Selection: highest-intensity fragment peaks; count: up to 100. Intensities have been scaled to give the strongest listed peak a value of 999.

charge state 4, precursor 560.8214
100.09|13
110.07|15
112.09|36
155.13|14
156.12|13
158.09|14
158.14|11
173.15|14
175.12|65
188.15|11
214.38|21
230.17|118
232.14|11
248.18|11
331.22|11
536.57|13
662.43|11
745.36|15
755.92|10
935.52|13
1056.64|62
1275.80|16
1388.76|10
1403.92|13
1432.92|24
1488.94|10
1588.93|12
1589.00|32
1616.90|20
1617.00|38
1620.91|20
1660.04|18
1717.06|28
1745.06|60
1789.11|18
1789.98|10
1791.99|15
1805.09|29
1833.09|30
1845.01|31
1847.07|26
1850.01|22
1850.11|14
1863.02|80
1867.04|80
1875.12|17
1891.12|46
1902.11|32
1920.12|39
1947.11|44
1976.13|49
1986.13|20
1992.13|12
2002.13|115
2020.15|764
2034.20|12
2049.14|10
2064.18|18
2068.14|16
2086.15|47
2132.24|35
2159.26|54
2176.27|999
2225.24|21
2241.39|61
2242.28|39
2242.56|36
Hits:
  (tmt)-TGTVK(tmt)K(tmt)EGQQSSM(ox)R, probability 90%
Chemical formula: C85[13C]12H169N24[15N]3O30S | Mass error: +0.1 ppm | Intensity explained: 13% | Bonds covered: 5 of 13 | Observed mass: 2239.256 Da | Residues whose order the peaks leave open: G2-G8, S11-M13
Labelled peaks:
- 230.17: cleaved tag
- 175.12: y1
- 1745.06: b10
- 1617.00: b9
- 112.09: R-NH3 immonium
- 1902.11: b12-NH3
- 1589.00: a9
- 1717.06: a10
- 745.36: y7-CH4SO
- 158.09: y1-NH3
- 1588.93: y10-CH4SO
- 331.22: b1
- 1488.94: b8
- 2049.14: b13-NH3

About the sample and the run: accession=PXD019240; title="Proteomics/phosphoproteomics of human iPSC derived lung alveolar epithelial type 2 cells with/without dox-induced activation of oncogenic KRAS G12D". This sample is of Homo sapiens origin. Sample details: strain: iPSC line with NKX2-1 GFP and SFTPC tdTomato reporters; material: iPSC-derived alveolar epithelial type 2 cells; genotype: doxycycline-inducible KRAS G12D in AAVS1; extract: whole proteome; tmt mix: doxycycline vs vehicle. The sample was digested using trypsin. Measurements were performed with Q Exactive HF-X as the instrument. Fragment peaks have been charge-reduced to 1+ wherever their charge could be determined.